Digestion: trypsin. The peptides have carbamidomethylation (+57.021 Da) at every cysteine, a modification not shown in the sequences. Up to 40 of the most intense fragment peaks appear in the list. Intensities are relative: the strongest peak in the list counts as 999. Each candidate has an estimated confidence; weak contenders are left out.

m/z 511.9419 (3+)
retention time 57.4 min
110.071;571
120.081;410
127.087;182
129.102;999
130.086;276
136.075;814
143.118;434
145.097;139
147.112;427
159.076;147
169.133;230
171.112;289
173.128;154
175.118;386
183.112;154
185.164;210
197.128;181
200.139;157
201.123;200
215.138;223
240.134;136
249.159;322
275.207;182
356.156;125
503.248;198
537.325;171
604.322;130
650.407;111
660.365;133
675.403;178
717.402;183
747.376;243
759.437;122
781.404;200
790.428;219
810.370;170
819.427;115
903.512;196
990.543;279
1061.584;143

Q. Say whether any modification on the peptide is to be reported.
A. No, none to report.

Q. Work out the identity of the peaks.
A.
y1 +K	147.11
y2 +K	275.21
y6	675.40
y7 +D	790.43
y8 +L	903.51
y9 +S	990.54
y10 +A	1061.58
b2 +VA	171.11
y1-H2O	129.10
y1-NH3	130.09
b3-H2O	240.13
a2	143.12

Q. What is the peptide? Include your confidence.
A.
#1 VASGGTASLDSAIEKK (very strong, 99%)

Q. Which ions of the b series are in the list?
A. b2.

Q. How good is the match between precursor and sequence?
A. Using the theoretical m/z of 511.9421, one obtains an error of -0.5 ppm.

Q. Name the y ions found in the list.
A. y1, y2, y6, y7, y8, y9 and y10.

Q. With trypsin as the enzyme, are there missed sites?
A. The sequence shows 1: after K15.